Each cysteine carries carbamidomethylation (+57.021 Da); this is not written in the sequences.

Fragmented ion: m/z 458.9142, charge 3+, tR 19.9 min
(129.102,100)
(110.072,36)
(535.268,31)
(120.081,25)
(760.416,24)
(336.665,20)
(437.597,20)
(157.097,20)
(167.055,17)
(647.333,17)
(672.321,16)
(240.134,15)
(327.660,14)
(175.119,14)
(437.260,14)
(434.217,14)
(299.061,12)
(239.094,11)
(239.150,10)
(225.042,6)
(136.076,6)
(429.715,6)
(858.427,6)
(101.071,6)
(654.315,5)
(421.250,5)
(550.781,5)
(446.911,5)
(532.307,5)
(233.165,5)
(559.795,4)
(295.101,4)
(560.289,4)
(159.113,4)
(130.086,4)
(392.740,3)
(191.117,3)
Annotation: Imm-H (110.07); y5 (535.27); b2-H2O^2 (120.08); y6^2 (336.67); y6 (672.32); b2-NH3 (240.13); y6-H2O^2 (327.66); y1 (175.12); y4 (434.22); b2-H2O (239.15); y8^2 (429.72); y8 (858.43); a1 (101.07); y6-H2O (654.32); y10-H2O^2 (550.78); y10^2 (559.80)
Interpretation: QKFLSVHTMGAR, secure
PTMs: none | Elemental formula: C60H99N19O16S | Monoisotopic mass: 1373.7238 Da | Mass error: -2.2 ppm | Share of listed intensity explained: 44% | Taxon: Caulobacter vibrioides | Order not fixed by the main ion series: Q1-K2, F3-L4, S5-V6, M9-A11

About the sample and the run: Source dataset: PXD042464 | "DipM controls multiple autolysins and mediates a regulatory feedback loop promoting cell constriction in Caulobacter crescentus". Organism: Caulobacter vibrioides. The proteins were cleaved with trypsin. Run on Q Exactive Plus, fragmented with HCD.